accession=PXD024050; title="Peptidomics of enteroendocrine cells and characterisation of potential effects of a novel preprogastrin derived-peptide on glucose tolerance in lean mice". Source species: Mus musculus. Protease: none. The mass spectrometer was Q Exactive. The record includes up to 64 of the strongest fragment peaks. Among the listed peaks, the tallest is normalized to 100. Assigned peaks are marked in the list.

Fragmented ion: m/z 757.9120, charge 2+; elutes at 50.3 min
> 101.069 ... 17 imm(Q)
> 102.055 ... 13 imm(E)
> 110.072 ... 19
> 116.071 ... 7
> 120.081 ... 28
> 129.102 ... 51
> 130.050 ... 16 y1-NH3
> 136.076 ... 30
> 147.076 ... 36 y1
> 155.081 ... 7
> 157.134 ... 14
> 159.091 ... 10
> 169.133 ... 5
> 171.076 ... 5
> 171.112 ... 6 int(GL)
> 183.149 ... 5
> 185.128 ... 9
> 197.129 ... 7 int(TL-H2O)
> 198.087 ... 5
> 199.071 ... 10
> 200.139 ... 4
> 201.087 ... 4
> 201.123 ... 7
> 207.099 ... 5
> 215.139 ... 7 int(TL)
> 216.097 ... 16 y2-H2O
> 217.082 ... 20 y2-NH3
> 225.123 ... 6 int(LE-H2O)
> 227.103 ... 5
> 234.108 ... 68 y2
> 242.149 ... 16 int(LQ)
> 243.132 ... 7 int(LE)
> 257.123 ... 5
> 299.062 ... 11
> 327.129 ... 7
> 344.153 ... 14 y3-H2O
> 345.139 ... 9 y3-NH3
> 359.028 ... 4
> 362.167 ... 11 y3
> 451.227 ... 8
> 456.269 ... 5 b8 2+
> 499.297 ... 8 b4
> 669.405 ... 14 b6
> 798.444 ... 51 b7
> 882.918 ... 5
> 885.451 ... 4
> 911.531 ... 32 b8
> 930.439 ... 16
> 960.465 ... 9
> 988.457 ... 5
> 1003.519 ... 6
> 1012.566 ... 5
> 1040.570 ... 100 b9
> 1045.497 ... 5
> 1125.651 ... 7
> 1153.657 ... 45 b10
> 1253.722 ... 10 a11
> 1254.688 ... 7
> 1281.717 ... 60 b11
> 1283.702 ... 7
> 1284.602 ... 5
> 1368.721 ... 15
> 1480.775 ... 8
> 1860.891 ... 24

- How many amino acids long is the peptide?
  The peptide is 13 residues long.

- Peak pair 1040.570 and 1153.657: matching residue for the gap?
  Subtraction gives 113.087, which matches the residue mass of leucine or isoleucine (L/I) (113.084).

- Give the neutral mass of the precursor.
  With 1.00728 as the proton mass, (m/z − 1.00728) × 2 = 1513.809 Da.

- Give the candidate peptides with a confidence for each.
  RTLQGLEIELQSQ - almost certain, 99%

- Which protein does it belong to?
  Keratin, type I cytoskeletal 15 (Krt15, Q61414), residues 320 to 332; it is shared, with other genes numbering 2.

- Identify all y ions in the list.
  y1, y2 and y3.

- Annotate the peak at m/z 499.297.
  m/z 499.297 is b4: the first 4 residues (RTLQ), charge 1+.